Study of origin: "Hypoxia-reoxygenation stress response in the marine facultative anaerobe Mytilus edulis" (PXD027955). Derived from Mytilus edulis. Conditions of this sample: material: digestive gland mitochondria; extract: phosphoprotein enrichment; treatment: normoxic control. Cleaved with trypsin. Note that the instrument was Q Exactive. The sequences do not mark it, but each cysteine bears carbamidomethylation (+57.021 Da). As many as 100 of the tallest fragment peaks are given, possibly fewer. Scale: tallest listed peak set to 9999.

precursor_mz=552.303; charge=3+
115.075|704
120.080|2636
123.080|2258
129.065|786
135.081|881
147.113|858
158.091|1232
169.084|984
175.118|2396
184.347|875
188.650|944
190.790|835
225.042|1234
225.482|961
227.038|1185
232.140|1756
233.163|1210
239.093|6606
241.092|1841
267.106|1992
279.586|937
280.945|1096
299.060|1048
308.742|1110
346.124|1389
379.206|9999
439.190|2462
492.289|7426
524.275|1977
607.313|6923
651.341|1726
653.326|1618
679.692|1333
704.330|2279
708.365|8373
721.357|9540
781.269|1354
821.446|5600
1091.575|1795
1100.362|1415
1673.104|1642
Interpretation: TAEHLVGLLNDLFGR (prob. 99%)
Formula: C74H119N21O22
Share of listed intensity explained: 62%
Backbone bonds with an ion: 10 of 14
Source protein: Adenylate cyclase type 9 (MEDL_18127, A0A8S3RER8)
Order not fixed by the main ion series: T1-H4, L5-V6
Annotated peaks: 379.206 (y3), 721.357 (y6), 708.365 (b7), 492.289 (y4), 607.313 (y5), 821.446 (b8), 120.080 (imm(F)), 439.190 (b4), 175.118 (y1), 704.330 (y6-NH3), 267.106 (internal-EH), 232.140 (y2), 651.341 (b6), 158.091 (y1-NH3)